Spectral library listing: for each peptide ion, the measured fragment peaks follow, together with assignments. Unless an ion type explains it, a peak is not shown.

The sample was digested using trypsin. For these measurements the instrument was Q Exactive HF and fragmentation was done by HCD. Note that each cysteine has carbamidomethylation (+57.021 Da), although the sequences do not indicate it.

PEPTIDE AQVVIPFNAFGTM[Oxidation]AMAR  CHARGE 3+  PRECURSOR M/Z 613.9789
120.081	100	imm(F)
158.092	9	y1-NH3
171.149	13	int VV-CO
175.118	20	y1
183.076	41	b2-NH3
183.149	13	int IP-CO
199.143	14	int VV
200.102	84	b2
211.143	6	int IP
217.133	32	int PF-CO
245.127	20	int PF
246.155	8	y2
262.118	6	int FN
299.170	57	b3
333.154	6	int FNA
359.170	48	int PFN
370.244	7	a4
398.238	32	b4
430.206	26	int PFNA
441.700	7	y8-H2O^2
448.232	16	y4
511.322	18	b5
595.265	9	y5
632.315	7	y6-CH4SO
656.793	9	y12-NH3^2
665.306	9	y12^2
689.337	54	y7-CH4SO
696.312	10	y6
753.335	58	y7
755.440	6	b7
836.405	40	y8-CH4SO
900.403	32	y8
907.443	17	y9-CH4SO
971.443	14	y9
1021.485	18	y10-CH4SO
1085.482	20	y10
1265.604	13	y12-CH4SO
1329.592	6	y12
Assignment confidence: secure

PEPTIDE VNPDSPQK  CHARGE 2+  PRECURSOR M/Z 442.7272
101.071	6	imm(Q)
129.102	57	y1-H2O
130.086	14	y1-NH3
147.113	21	y1
185.092	4	int SP
186.123	25	a2
197.092	29	b2-NH3
213.087	12	int PD
214.118	33	b2
226.118	14	int PQ
257.161	4	y2-H2O
258.145	6	y2-NH3
275.170	4	y2
300.118	7	int PDS
327.166	5	y6-H2O^2
336.171	40	y6^2
354.214	4	y3-H2O
372.223	38	y3
459.255	38	y4
525.231	7	int PDSPQ
574.282	16	y5
653.324	10	y6-H2O
671.336	100	y6
785.381	7	y7
Assignment confidence: secure

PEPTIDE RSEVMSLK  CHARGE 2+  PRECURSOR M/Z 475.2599
104.053	12	imm(M)
129.102	75	y1-H2O
130.086	81	y1-NH3
147.113	100	y1
242.187	4	y2-H2O
260.197	19	y2
336.660	6	b6-H2O^2
345.666	5	b6^2
347.229	11	y3
373.183	12	b3
466.256	10	p-H2O^2
466.751	8	p-NH3^2
472.251	33	b4
478.270	5	y4
575.296	14	a5
603.292	43	b5
662.329	25	a6
672.314	38	b6-H2O
690.324	94	b6
775.413	78	a7
785.396	4	b7-H2O
793.414	5	y7
803.409	41	b7
Assignment confidence: secure

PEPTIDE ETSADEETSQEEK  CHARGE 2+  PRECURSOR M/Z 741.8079
102.056	50	a1
129.102	64	y1-H2O
147.113	56	y1
203.104	73	a2
300.119	63	b3-H2O
721.338	61	y6
850.384	59	y7
979.423	48	y8
1094.447	100	y9
1252.508	66	y11
Assignment confidence: secure